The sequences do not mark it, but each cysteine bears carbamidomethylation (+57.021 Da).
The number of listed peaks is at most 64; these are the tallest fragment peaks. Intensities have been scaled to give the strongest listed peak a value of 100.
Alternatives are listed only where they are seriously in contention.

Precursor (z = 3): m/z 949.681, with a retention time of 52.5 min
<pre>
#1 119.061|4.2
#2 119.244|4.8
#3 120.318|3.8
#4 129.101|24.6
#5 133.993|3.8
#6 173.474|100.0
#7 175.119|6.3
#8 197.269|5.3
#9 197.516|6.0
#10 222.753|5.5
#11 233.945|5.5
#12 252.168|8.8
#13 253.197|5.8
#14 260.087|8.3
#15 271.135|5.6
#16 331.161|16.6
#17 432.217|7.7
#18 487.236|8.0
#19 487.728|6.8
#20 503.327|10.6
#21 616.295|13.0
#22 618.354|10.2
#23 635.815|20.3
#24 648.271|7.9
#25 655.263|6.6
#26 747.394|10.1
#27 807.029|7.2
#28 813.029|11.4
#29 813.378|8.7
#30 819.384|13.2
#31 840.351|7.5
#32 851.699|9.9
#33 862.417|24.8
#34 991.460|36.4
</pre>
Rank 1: SDGVKES[+79.9663]S[+79.9663]ES[+79.9663]TNT[+79.9663]TIEDEDTKVR
Probability correct: 15%
Close rivals: SDGVKES[+79.9663]S[+79.9663]ES[+79.9663]T[+79.9663]NTTIEDEDTKVR (10%); SDGVKESS[+79.9663]ES[+79.9663]T[+79.9663]NT[+79.9663]TIEDEDTKVR (10%); SDGVKES[+79.9663]SES[+79.9663]T[+79.9663]NT[+79.9663]TIEDEDTKVR (5%)
Precursor neutral mass: 2846.021 Da
Assignments for the first candidate:
* 175.119 = y(1)
* 252.168 = y(4)²⁺
* 260.087 = b(3)
* 487.236 = y(8)-H2O²⁺
* 487.728 = y(8)-NH3²⁺
* 503.327 = y(4)
* 616.295 = b(6)
* 618.354 = y(5)
* 747.394 = y(6)
* 862.417 = y(7)
* 991.460 = y(8)

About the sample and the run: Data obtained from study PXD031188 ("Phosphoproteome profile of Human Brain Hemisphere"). The specimen is from Homo sapiens. Phosphoproteome map of neuroanatomical regions of the human brain, comparing left and right hemispheres and regions. Tissue from each region and hemisphere was phospho-enriched and analysed by label-free LC-MS/MS. Sample details: material: brain, frontal cortex; hemisphere: left; extract: TiO2 phosphopeptide enrichment. Proteins were proteolysed with trypsin. For these measurements the instrument was Orbitrap Fusion and fragmentation was done by HCD.